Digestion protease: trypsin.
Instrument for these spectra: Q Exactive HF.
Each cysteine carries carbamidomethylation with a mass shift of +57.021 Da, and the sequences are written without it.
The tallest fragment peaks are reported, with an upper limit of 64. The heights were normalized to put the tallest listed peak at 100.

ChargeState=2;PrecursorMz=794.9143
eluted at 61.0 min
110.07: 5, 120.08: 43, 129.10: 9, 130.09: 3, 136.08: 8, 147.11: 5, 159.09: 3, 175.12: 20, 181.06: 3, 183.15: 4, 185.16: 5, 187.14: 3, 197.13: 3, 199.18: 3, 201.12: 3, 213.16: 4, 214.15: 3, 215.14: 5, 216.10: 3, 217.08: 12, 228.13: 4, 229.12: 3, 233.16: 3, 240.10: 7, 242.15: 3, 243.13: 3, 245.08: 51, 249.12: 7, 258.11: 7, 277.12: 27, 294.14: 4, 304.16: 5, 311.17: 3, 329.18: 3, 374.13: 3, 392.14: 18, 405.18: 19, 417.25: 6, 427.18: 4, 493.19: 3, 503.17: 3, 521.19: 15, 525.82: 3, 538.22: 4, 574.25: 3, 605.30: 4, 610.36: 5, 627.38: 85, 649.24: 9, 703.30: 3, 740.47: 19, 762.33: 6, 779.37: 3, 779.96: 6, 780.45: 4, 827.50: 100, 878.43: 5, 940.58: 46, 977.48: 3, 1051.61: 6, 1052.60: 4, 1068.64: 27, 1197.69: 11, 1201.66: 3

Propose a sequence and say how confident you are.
{"DEFEQLSLPILER": 0.99}

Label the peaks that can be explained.
120.08	immonium F
175.12	y1
201.12	int(LS)
214.15	int(QL-CO)
215.14	int(LE-CO)
217.08	a2
240.10	int(EQ-H2O)
242.15	int(QL)
243.13	int(LE)
245.08	b2
249.12	int(EF-CO)
258.11	int(EQ)
277.12	int(EF)
304.16	y2
311.17	int(QLS-H2O)
329.18	int(QLS)
374.13	b3-H2O
392.14	b3
405.18	int(FEQ)
417.25	y3
493.19	a4
503.17	b4-H2O
521.19	b4
525.82	y9-H2O 2+
610.36	y5-NH3
627.38	y5
649.24	b5
740.47	y6
762.33	b6
827.50	y7
940.58	y8
1051.61	y9-NH3
1068.64	y9
1197.69	y10

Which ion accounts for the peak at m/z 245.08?
m/z 245.08 is due to b2, that is, the first 2 residues (DE), charge 1+.

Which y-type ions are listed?
y1, y2, y3, y5, y6, y7, y8, y9 and y10.

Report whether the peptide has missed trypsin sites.
Zero.

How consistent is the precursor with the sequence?
-0.2 ppm, based on a calculated m/z of 794.9145.